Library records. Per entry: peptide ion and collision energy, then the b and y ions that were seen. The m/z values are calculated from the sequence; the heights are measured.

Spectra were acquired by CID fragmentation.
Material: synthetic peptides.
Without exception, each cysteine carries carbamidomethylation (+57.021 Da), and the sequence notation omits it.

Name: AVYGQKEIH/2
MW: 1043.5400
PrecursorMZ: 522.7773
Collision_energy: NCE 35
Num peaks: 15
156.077 11 y1+
171.113 4 b2+
269.161 17 y2+
334.176 2 b3+
356.193 2 y6++
391.198 1 b4+
398.203 2 y3+
437.725 100 y7++
487.259 7 y8++
647.351 2 b6+
654.357 3 y5+
711.378 19 y6+
776.394 24 b7+
874.442 24 y7+
889.478 27 b8+

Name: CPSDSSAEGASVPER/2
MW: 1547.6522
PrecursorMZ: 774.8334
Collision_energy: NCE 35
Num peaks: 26
258.091 3 b2+
345.123 6 b3+
401.214 100 y3+
460.150 11 b4+
500.283 20 y4+
545.262 1 y11++
547.182 6 b5+
587.315 37 y5+
634.214 3 b6+
646.292 3 y13++
658.352 11 y6+
694.818 13 y14++
705.251 6 b7+
715.373 51 y7+
834.293 12 b8+
844.416 31 y8+
891.315 5 b9+
915.453 19 y9+
962.352 11 b10+
1002.485 22 y10+
1049.384 7 b11+
1089.517 27 y11+
1148.452 27 b12+
1204.544 10 y12+
1291.576 12 y13+
1374.548 2 b14+

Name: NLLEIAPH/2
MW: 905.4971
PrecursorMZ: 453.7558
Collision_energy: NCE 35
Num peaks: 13
156.077 4 y1+
228.134 37 b2+
253.130 8 y2+
324.167 21 y3+
340.192 5 y6++
341.218 44 b3+
396.734 3 y7++
437.251 31 y4+
470.261 19 b4+
566.293 67 y5+
583.345 13 b5+
654.382 5 b6+
679.377 100 y6+